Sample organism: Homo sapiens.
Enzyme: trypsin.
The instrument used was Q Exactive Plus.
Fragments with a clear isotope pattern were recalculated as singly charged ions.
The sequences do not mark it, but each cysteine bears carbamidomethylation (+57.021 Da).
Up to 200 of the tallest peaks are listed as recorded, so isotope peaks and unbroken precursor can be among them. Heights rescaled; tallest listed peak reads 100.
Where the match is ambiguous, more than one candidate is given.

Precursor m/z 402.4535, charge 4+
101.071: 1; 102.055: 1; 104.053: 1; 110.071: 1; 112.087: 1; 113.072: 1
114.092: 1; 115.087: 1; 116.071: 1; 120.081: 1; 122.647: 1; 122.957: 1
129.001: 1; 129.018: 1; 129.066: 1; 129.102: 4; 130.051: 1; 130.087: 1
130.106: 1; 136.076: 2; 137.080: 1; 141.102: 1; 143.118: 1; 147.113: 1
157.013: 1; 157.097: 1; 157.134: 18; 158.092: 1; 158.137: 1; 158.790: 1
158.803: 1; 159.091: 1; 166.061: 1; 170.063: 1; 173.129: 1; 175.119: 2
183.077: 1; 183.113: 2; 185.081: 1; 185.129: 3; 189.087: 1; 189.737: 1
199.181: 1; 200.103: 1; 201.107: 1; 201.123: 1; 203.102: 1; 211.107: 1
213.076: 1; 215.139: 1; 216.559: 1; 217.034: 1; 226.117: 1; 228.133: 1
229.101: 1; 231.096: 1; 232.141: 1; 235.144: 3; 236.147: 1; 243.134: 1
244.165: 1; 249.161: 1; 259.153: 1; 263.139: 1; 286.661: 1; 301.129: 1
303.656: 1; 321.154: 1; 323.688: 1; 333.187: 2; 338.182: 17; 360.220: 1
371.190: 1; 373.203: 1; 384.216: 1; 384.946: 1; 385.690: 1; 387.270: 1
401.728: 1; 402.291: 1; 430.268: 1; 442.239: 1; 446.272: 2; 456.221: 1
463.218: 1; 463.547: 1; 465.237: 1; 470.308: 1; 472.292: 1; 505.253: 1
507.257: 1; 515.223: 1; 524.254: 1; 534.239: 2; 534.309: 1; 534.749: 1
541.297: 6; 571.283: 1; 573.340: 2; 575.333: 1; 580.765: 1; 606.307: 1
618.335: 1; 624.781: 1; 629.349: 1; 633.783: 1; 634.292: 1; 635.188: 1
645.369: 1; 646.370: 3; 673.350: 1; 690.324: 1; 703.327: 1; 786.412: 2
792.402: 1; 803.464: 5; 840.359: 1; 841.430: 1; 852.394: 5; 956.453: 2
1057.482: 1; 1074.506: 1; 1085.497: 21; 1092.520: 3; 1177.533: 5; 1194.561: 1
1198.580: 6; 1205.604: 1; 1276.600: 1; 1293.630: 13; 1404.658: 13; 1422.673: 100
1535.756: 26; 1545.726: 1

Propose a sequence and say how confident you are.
{"AIEVGRENREDYR": "near certain, 99%"}

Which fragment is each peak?
E immonium = 102.06, R-17 immonium = 112.09, int VG-28 = 129.10, int VG-28 13C = 130.11, Y immonium = 136.08, Y immonium 13C = 137.08, int VG = 157.10, a2 = 157.13, y1-17 = 158.09, a2 13C = 158.14, y1 = 175.12, b2 = 185.13, int IE-28 = 215.14, int IE = 243.13, y2-17 = 321.15, y2 = 338.18, int EVGR = 442.24, int NRED = 515.22, y11-17^2+ = 703.33, y6 = 852.39, y9-17 = 1177.53, y9 = 1194.56, y10-17 = 1276.60, y10 = 1293.63, y11-18 = 1404.66, y11 = 1422.67, y12 = 1535.76

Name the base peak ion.
The peak at m/z 1422.673 is assigned to y11, which represents the last 11 residues (EVGRENREDYR), charge 1+.

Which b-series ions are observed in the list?
b2.